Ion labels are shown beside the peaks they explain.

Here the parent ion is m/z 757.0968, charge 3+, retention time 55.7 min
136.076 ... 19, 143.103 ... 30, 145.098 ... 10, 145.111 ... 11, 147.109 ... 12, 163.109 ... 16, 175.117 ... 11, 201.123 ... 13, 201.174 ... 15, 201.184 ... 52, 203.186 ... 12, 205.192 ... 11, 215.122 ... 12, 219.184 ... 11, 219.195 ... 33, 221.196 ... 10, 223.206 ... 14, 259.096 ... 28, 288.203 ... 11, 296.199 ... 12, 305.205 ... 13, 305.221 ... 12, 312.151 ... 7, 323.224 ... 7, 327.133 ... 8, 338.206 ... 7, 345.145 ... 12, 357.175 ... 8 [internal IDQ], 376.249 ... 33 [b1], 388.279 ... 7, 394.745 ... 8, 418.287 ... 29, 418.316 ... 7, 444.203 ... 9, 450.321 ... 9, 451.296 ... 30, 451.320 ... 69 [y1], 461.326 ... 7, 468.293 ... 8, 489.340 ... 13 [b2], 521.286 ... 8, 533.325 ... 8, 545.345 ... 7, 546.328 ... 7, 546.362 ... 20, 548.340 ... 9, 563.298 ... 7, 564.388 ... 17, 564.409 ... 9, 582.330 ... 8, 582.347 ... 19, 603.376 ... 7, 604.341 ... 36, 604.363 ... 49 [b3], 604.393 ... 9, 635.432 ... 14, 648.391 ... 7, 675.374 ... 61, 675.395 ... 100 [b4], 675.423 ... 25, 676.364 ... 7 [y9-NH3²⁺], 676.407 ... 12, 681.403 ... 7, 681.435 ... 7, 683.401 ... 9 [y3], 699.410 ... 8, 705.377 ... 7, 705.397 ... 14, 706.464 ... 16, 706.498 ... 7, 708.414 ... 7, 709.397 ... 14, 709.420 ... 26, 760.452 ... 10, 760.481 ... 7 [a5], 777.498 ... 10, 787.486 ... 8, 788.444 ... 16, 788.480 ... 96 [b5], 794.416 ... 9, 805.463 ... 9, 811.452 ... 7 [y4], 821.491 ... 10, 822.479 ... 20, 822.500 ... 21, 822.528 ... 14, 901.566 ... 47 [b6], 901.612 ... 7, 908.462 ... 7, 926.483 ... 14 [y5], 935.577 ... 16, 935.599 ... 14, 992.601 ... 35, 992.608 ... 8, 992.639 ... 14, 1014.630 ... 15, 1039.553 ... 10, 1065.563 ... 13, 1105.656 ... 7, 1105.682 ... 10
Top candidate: (+304.21)-ALDAIILSEIDQTMK(+304.21) (confidence 99%)
Chemical formula: C86[13C]14H173N23[15N]2O31S; Precursor mass error: -7.7 ppm; Cleavages seen: 10 of 14; Neutral mass: 2268.269 Da; Order not fixed by the main ion series: L7-I10, T13-M14

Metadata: The biological material was derived from Arachis hypogaea. Conditions of this sample: run type: fraction series; material: shell; extract: high-pH reversed-phase peptide fraction; itraq channels: mixed treatment conditions. Digestion protease: trypsin. Mass spectrometer: TripleTOF 5600.